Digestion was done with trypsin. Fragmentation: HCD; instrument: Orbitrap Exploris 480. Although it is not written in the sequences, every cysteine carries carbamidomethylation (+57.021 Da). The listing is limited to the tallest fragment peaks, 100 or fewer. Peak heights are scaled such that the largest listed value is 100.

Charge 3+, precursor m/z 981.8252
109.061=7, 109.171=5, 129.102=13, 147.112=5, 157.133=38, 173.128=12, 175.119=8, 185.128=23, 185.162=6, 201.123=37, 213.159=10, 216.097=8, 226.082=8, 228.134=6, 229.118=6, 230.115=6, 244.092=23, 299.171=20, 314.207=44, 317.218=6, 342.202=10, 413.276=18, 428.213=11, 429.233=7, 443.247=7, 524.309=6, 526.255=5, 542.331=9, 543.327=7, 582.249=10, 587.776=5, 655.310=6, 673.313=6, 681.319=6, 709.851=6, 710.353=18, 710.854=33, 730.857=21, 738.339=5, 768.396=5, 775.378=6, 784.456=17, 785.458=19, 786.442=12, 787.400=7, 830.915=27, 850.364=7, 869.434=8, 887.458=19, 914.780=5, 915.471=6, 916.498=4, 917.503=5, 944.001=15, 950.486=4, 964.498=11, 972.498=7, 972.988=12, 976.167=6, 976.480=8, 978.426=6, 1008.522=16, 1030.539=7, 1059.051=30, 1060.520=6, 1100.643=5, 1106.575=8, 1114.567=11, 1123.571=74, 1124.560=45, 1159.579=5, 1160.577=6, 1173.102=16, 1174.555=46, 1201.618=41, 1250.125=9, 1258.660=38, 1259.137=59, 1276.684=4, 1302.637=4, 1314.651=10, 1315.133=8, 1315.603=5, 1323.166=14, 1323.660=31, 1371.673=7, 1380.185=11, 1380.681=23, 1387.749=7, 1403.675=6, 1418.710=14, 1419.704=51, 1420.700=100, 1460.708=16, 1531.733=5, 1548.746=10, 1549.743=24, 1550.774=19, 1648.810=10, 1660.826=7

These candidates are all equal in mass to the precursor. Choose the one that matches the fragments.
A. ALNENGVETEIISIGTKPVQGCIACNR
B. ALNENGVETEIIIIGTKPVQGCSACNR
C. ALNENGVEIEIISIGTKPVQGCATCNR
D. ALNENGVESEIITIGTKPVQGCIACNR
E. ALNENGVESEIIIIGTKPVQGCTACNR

Option A. Tally of matched b and y ions: 24 for A, 15 for B, 11 for C, 19 for D and 10 for E.

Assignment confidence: 0.99
Peaks accounted for: 1123.571 y20^2, 1174.555 y10, 1201.618 y22^2, 157.133 a2, 1323.660 y24^2 M+1, 1059.051 y19^2, 830.915 y15^2, 185.128 b2, 1380.681 y25^2 M+1, 730.857 y13^2, 299.171 b3, 887.458 y16^2, 1173.102 y21^2, 1460.708 y13, 1008.522 y18^2, 944.001 y17^2, 1323.166 y24^2, 1114.567 y20-H2O^2, 1380.185 y25^2, 428.213 b4, 1314.651 y24-NH3^2, 582.249 b6-NH3, 1250.125 y23-NH3^2, 175.119 y1, 850.364 y7, 1660.826 y15, 787.400 y14^2, 443.247 int EIIS, 1371.673 y25-NH3^2, 978.426 y8, 1403.675 y12, 681.319 b7-NH3, 587.776 y10^2, 1302.637 y11
Likely co-fragmented peptide: TVIVEPYENMPAAEVGLK, 2+, precursor 980.50. Ions: 147.112 y1, 201.123 b2, 314.207 b3, 317.218 y3, 413.276 b4, 784.456 y8